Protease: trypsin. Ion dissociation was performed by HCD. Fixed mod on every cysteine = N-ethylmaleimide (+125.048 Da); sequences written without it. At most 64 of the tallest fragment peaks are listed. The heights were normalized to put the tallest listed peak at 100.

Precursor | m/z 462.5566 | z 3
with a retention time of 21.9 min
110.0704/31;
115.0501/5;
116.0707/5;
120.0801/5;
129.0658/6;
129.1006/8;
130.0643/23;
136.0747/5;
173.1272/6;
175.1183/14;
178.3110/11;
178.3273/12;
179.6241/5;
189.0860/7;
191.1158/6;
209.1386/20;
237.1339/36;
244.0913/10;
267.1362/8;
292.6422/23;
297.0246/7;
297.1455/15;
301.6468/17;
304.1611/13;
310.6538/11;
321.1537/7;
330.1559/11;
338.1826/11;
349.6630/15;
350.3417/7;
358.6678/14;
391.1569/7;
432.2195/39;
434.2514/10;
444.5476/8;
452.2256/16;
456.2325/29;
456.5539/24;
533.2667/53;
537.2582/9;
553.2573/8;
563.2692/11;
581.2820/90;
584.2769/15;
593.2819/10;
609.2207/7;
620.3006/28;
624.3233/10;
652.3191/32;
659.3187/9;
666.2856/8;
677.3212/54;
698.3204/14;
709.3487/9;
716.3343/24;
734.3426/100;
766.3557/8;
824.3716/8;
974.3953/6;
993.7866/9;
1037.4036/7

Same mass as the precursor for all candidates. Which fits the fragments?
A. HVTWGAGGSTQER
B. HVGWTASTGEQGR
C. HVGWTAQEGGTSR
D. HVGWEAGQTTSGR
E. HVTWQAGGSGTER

Candidate A.

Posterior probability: 0.99
Fragment assignments: y1 = 175.1183, y2 = 304.1611, y3 = 432.2195, y4 = 533.2667, y4++ = 267.1362, y5 = 620.3006, y5++ = 310.6538, y6 = 677.3212, y7 = 734.3426, b2 = 237.1339, b3 = 338.1826, b5 = 581.2820, b6 = 652.3191, b8 = 766.3557, y5-H2O++ = 301.6468, y6-H2O++ = 330.1559, y7-H2O = 716.3343, y7-H2O++ = 358.6678, b5-H2O = 563.2692, a2 = 209.1386, a6 = 624.3233, p-H2O+++ = 456.5539, int GG = 115.0501, int GA = 129.0658, int ST = 189.0860, immonium H = 110.0704